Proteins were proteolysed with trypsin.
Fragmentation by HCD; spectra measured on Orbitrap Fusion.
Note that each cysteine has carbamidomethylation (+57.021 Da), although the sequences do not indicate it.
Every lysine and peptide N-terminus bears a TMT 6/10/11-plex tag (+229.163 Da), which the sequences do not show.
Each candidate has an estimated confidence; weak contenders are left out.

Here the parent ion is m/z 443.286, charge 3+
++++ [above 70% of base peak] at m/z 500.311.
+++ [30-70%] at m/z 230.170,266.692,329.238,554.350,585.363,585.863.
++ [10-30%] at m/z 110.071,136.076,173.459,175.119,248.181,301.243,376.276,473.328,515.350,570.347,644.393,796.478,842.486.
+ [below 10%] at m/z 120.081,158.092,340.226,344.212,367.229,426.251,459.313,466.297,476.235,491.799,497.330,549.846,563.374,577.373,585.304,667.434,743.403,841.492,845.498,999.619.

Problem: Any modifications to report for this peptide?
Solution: None to report.

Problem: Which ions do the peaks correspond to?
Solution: {"y1": 175.12, "y2++": 266.69, "y7": 999.62, "y7++": 500.31, "b1": 329.24, "b3": 497.33, "b4": 554.35, "b5": 667.43, "b6": 796.48, "b7++": 577.37, "y1-NH3": 158.09, "y2-NH3": 515.35, "y3-NH3": 644.39, "y7-NH3++": 491.80, "a1": 301.24, "intact tag": 230.17}

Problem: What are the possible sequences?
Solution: VPAGLEKR
Confidence: 99%
Also possible: none in contention

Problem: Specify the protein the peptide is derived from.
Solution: D-dopachrome decarboxylase (DDT, P30046), residues 15 to 22 (other genes whose proteins hold it: 1).

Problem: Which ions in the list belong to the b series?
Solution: b1, b3, b4, b5, b6 and b7.

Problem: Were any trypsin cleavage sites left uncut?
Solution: 1: after K7.

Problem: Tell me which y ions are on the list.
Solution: y1, y2 and y7.